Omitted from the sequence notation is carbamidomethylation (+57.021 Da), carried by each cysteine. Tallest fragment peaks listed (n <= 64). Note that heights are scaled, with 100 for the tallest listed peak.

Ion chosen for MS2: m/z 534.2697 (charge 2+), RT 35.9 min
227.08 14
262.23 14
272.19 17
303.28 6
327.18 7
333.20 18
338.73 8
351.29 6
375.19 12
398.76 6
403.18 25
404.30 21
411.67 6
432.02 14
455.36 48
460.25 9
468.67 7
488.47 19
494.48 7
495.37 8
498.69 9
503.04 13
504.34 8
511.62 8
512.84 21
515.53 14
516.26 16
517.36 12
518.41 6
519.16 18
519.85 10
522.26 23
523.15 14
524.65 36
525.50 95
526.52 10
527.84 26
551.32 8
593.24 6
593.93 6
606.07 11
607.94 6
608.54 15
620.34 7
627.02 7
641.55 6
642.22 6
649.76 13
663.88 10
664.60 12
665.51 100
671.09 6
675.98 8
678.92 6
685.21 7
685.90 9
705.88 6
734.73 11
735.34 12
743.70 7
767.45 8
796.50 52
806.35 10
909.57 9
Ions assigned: y2 = 262.23, y3 = 333.20, y5 = 551.32, y6 = 608.54, y7 = 665.51, y8 = 796.50, y8^2+ = 398.76, y9 = 909.57, y9^2+ = 455.36, b3 = 272.19, b4 = 403.18, b5 = 460.25, b8 = 735.34, b9 = 806.35, a4 = 375.19, p-H2O^2+ = 525.50
Putative IDs:
- SALMGGFAASR: almost certain, 99%
Formula: C45H74N14O14S | Bonds covered: 7 of 10 | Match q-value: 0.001 | Taxon: Rhizobium johnstonii | Measured neutral mass: 1066.525 Da

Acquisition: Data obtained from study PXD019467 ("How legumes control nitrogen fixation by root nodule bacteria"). The sample comes from Rhizobium johnstonii 3841. Recorded for this sample: strain: 3841; material: bacterial cells (nodule bacteroids mixed with free-living cells); mix: unlabelled pea nodule bacteroids vs 15N-labelled free-living cells (AMS with succinate). The protein sample was treated with trypsin for digestion. Acquired on LTQ Orbitrap with CID. Fragment masses are of low resolution, good to about 0.5 m/z.